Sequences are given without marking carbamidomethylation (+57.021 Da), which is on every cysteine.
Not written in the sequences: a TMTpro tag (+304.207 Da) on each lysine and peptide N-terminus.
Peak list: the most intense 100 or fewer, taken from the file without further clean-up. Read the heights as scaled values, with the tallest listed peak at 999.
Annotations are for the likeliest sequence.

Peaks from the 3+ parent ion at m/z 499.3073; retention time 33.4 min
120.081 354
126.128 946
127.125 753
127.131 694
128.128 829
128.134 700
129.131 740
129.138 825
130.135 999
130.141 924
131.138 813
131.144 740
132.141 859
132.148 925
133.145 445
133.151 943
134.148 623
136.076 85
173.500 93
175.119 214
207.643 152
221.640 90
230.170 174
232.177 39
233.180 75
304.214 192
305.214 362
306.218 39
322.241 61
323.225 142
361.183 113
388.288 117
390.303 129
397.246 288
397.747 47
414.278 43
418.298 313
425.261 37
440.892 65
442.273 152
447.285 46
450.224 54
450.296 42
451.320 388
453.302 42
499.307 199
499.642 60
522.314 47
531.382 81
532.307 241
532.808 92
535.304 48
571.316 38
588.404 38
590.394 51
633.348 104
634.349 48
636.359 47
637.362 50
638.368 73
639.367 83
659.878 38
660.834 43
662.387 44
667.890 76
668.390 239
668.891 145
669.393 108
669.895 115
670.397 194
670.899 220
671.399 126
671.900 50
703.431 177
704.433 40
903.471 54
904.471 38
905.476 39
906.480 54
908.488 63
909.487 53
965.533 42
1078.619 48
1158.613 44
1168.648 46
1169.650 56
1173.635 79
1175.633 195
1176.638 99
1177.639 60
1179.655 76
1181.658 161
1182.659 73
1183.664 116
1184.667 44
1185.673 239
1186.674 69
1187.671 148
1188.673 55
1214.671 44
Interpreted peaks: 451.320 = y1 +K, 304.214 = y2++ +R, 397.246 = y4++ +AD, 965.533 = y6 +GD, 1078.619 = y7 +I, 418.298 = b1 +I, 531.382 = b2 +I, 588.404 = b3 +G, 703.431 = b4 +D, 590.394 = y2-NH3, 704.433 = y3-H2O, 390.303 = a1, 499.307 = parent+++, 305.214 = intact tag, 126.128 = reporter, 127.125 = reporter, 127.131 = reporter, 128.128 = reporter, 128.134 = reporter, 129.131 = reporter, 129.138 = reporter, 130.135 = reporter, 130.141 = reporter, 131.138 = reporter, 131.144 = reporter, 132.141 = reporter, 132.148 = reporter, 133.145 = reporter, 133.151 = reporter, 134.148 = reporter, 306.218 = intact tag iso1, 397.747 = y4++ iso1, 499.642 = parent+++ iso1
Likeliest peptide: IIGDADRK
P(correct): 0.95
Modified residues: only the fixed ones
Mass error: -1.0 ppm
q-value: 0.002
Protein's organism: Rattus norvegicus
Precursor neutral mass: 1494.900 Da

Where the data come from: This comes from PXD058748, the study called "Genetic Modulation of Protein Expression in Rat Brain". Species: Rattus norvegicus. The sample: material: whole brain. The protein sample was treated with trypsin for digestion. How were the spectra acquired? On Orbitrap Fusion, using HCD.